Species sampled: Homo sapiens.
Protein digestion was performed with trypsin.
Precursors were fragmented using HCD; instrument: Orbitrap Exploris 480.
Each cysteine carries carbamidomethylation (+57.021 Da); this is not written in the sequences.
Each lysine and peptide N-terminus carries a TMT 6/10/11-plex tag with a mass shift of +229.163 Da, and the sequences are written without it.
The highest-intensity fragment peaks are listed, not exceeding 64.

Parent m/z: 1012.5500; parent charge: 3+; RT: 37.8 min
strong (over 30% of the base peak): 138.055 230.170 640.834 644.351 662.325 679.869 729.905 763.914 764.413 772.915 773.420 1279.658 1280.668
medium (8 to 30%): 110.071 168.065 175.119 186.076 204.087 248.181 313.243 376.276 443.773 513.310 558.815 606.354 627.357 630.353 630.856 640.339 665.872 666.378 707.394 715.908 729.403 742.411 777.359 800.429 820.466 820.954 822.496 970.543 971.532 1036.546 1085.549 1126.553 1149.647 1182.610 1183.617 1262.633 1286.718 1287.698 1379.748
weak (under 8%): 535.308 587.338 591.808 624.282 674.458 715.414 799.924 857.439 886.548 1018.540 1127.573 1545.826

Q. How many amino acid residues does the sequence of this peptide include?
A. The peptide is 25 residues long.

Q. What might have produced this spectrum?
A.
1) SKPDTEGNAVSLVPPDLTENPAGLR (0.99)

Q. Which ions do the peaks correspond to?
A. 175.119 y1, 230.170 cleaved tag, 443.773 b4^2+, 513.310 y5, 558.815 b6^2+, 587.338 b7^2+, 591.808 y11^2+, 627.357 y6, 640.339 y12^2+, 644.351 b8^2+, 674.458 b2, 679.869 b9^2+, 729.403 b10^2+, 729.905 b10^2+ iso1, 763.914 b11-H2O^2+, 764.413 b11-NH3^2+, 772.915 b11^2+, 773.420 b11^2+ iso1, 820.466 b12-H2O^2+, 820.954 b12-NH3^2+, 857.439 y8, 886.548 b4, 970.543 y9, 1085.549 y10, 1182.610 y11, 1183.617 y11 iso1, 1262.633 y12-NH3, 1279.658 y12, 1280.668 y12 iso1, 1287.698 b8

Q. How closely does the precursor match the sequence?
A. With a calculated m/z of 1012.5520, the error comes to -1.9 ppm.

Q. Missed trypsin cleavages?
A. Zero missed sites.

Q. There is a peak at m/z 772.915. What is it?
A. The signal at m/z 772.915 is annotated b11^2+: the first 11 residues (SKPDTEGNAVS), charge 2+.